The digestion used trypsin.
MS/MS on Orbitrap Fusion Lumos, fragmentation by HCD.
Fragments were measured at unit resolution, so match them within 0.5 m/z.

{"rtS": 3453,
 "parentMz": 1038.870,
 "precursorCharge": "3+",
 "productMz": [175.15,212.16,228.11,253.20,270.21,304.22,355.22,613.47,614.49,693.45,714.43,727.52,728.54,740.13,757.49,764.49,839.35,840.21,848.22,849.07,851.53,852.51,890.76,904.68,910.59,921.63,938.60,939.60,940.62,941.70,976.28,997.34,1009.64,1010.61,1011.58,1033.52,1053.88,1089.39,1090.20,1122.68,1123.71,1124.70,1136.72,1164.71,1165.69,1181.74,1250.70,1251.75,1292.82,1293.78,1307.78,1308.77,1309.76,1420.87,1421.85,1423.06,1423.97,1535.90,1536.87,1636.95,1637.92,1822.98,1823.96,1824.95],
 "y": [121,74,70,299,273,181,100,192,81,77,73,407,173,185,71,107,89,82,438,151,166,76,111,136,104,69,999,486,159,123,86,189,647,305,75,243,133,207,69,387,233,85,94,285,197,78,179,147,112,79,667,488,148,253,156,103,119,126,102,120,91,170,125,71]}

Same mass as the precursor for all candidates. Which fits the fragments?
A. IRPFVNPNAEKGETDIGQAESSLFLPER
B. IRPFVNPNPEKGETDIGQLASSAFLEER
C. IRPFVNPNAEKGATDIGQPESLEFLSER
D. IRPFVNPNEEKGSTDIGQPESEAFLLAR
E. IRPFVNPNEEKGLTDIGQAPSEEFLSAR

It's B: IRPFVNPNPEKGETDIGQLASSAFLEER.

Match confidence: very strong
Peak identities: 175.15 -> y1; 253.20 -> b2-17; 270.21 -> b2; 304.22 -> y2; 613.47 -> b5; 614.49 -> b5 isotope; 693.45 -> y5; 727.52 -> b6; 728.54 -> b6 isotope; 740.13 -> b13^2; 764.49 -> y6; 848.22 -> b15^2; 851.53 -> y7; 852.51 -> y7 isotope; 904.68 -> b16^2; 910.59 -> a8; 921.63 -> b8-17; 938.60 -> b8 or y8; 976.28 -> y18^2; 997.34 -> b18^2; 1009.64 -> y9; 1010.61 -> y9 isotope; 1053.88 -> b19^2; 1089.39 -> b20^2 or y20^2; 1122.68 -> y10; 1123.71 -> y10 isotope; 1136.72 -> a10; 1164.71 -> b10; 1165.69 -> b10 isotope; 1250.70 -> y11; 1292.82 -> b11; 1293.78 -> b11 isotope; 1307.78 -> y12; 1308.77 -> y12 isotope; 1420.87 -> y13; 1421.85 -> y13 isotope; 1535.90 -> y14; 1536.87 -> y14 isotope; 1636.95 -> y15; 1637.92 -> y15 isotope; 1822.98 -> y17; 1823.96 -> y17 isotope